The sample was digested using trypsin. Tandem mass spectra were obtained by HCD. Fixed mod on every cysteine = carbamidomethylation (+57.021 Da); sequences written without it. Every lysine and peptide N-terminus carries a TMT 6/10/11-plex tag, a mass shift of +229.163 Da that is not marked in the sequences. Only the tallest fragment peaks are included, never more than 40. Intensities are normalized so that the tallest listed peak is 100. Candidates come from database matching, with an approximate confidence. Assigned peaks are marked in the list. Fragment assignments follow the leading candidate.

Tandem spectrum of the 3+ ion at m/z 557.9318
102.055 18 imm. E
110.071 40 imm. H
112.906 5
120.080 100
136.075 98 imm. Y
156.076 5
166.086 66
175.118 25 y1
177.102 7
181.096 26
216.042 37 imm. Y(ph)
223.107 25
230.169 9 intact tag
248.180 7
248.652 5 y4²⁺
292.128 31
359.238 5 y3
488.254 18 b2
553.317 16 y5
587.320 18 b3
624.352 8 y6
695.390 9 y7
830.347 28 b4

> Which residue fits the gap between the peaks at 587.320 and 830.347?
With a residue mass of 243.030, tyrosine (Y) with phosphorylation matches the gap of 243.027.

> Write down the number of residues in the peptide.
12 residues in total.

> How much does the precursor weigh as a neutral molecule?
Subtract 1.00728 from the m/z and multiply the result by 3: 1670.774 Da.

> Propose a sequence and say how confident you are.
EEVY(+79.97)M(+15.99)AAGHALR (99%)

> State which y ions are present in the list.
y1, y3, y4, y5, y6 and y7.